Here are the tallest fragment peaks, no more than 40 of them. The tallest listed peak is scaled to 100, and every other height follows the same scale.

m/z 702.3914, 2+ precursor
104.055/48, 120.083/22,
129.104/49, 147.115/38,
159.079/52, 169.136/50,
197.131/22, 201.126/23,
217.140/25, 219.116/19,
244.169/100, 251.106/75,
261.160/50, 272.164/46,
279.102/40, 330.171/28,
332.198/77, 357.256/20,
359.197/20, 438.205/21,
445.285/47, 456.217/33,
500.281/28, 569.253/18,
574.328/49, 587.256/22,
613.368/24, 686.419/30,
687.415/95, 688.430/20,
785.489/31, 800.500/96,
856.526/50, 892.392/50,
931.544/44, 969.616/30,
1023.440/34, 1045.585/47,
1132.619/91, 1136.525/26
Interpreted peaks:
147.115	y1+ +K
261.160	y2+ +N
332.198	y3+ +A
445.285	y4+ +I
574.328	y5+ +E
687.415	y6+ +L
800.500	y7+ +L
931.544	y8+ +M
1045.585	y9+ +N
1132.619	y10+ +S
159.079	b2+ +TG
272.164	b3+ +L
359.197	b4+ +S
129.104	y1-H2O+
456.217	b5-NH3+
587.256	b6-NH3+
244.169	a3+
201.126	int. LS
104.055	imm M
Likeliest peptide: TGLSNMLLEIANK (secure, 99%)
Precursor mass error: +13.7 ppm | Intensity explained: 61% | Backbone bonds with an ion: 11 of 12 | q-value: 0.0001 | Observed mass: 1402.768 Da | Order not shown by the fragments: T1-G2

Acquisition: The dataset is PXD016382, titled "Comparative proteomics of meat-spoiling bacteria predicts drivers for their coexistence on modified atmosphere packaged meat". Recorded for this sample: material: bacterial cells; medium: meat simulation medium; time: exponential growth phase. The enzyme used for digestion was trypsin. MS instrument: Q Exactive HF-X | fragmentation: HCD.